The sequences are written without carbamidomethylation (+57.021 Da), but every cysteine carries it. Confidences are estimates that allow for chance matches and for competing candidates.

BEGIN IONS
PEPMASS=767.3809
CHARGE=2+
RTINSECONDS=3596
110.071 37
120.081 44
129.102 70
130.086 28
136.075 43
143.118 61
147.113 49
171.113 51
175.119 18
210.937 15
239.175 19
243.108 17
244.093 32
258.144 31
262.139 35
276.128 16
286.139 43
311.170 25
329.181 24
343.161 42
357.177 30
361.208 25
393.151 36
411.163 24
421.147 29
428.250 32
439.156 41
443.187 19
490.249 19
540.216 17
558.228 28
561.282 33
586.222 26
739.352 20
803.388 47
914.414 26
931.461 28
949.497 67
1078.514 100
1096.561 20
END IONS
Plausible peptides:
* VADGIFQNQAEVDK | near certain, 99%
Modified residues: none
Formula: C66H104N18O24
Monoisotopic mass: 1532.7471 Da
Precursor mass error: +0.1 ppm
Intensity explained: 59%
Bonds covered: 10 of 13
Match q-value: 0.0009
Measured neutral mass: 1532.747 Da
Termini: one end was not made by the enzyme
Peak identities: 147.11 is y1 | 262.14 is y2 | 361.21 is y3 | 490.25 is y4 | 561.28 is y5 | 803.39 is y7 | 1078.51 is y9 | 171.11 is b2 | 286.14 is b3 | 343.16 is b4 | 129.10 is y1-H2O | 130.09 is y1-NH3 | 914.41 is y8-NH3 | 143.12 is a2 | 258.14 is a3 | 243.11 is internal QN | 244.09 is internal ADG | 357.18 is internal ADGI | 443.19 is internal NQAE | 120.08 is imm(F)

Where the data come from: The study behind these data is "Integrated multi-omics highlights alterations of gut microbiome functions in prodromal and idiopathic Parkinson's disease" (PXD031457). Multi-omics study (metagenomics, metatranscriptomics, metabolomics and metaproteomics) of fecal microbiomes from people with Parkinson's disease, people with idiopathic REM sleep behaviour disorder (a prodrome of Parkinson's disease) and healthy controls. These runs are label-free metaproteomics of stool samples, aimed at functional differences of the gut microbiome between the groups. Experimental condition: organism: human gut metagenome; material: feces. Peptides were produced with trypsin as the protease. Spectrometer: Q Exactive HF.